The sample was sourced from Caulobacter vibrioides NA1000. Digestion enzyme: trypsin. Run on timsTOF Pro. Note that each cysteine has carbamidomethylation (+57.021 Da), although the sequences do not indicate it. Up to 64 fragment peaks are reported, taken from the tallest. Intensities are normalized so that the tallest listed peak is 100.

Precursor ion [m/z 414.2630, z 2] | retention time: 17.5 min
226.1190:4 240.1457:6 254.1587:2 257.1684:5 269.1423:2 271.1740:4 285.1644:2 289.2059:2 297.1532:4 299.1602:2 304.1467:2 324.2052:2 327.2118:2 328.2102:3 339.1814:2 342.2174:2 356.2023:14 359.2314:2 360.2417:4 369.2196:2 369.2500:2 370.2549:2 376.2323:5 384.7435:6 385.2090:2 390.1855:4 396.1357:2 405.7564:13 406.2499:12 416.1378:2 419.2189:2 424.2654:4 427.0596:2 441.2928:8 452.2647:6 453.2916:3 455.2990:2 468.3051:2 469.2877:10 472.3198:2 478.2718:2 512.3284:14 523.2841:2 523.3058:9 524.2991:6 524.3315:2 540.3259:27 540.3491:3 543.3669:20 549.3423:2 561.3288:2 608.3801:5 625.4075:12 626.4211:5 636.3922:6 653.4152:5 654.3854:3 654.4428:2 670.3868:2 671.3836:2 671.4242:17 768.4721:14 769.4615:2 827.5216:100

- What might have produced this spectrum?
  {"RQAIALR": "99%"}

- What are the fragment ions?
  y4: 472.32
y5: 543.37
y6: 671.42
b2: 285.16
b3: 356.20
b4: 469.29
b5: 540.33
b6: 653.42
b6++: 327.21
y2-NH3: 271.17
y3-NH3: 342.22
y4-NH3: 455.30
y6-NH3: 654.39
b3-NH3: 339.18
b4-NH3: 452.26
b5-NH3: 523.31
b6-NH3: 636.39
a2: 257.17
a3: 328.21
a4: 441.29
a5: 512.33
p-NH3++: 405.76
p: 827.52
int(AIAL): 369.25

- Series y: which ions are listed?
  y4, y5 and y6.

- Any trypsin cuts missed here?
  1 missed: after R1.

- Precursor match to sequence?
  m/z calculated: 414.2641. Resulting error: -2.7 ppm.